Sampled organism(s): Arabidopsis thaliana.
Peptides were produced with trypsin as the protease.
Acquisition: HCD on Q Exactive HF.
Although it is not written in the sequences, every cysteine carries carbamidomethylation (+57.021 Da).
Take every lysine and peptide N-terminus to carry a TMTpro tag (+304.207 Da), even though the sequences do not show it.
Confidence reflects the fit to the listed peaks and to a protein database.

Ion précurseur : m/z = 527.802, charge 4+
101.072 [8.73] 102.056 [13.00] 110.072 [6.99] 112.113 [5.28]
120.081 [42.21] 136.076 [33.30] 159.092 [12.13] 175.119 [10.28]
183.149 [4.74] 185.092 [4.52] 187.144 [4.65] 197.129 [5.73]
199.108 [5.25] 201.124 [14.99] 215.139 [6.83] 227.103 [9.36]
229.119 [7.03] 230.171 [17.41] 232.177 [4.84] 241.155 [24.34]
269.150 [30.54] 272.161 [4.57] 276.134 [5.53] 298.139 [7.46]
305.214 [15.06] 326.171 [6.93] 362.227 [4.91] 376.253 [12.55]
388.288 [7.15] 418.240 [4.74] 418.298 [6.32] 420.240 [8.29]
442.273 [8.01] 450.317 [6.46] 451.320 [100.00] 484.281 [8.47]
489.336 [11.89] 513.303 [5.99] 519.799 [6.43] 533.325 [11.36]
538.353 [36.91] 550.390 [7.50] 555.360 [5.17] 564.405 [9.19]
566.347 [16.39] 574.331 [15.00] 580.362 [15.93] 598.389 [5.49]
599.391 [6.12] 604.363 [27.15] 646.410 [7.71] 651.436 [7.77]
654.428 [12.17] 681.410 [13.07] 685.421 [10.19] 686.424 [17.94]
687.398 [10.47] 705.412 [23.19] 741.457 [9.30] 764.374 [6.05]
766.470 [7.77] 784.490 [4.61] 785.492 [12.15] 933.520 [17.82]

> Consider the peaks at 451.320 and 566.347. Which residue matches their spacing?
A gap of 115.027 fits aspartate (D), residue mass 115.027.

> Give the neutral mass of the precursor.
(m/z − 1.00728) × 4 = 2107.179 Da.

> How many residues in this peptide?
13 residues long.

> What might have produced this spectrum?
{"HLVSPEAIDYLDK": "very high"}

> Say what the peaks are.
102.06 imm(E)
110.07 imm(H)
136.08 imm(Y)
298.14 int PEA
305.21 intact tag
362.23 b4-H2O++
442.27 b1
451.32 y1
484.28 b6++
519.80 b7++
555.36 b2
566.35 y2
654.43 b3
741.46 b4

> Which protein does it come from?
Casein kinase II subunit alpha-2 (CKA2, Q08466), residues 356 to 368 (not unique: other genes encoding it, 3).

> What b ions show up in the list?
b1, b2, b3, b4, b6 and b7.

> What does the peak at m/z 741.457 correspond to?
You are looking at b4 at m/z 741.457, which corresponds to the first 4 residues (HLVS), charge 1+.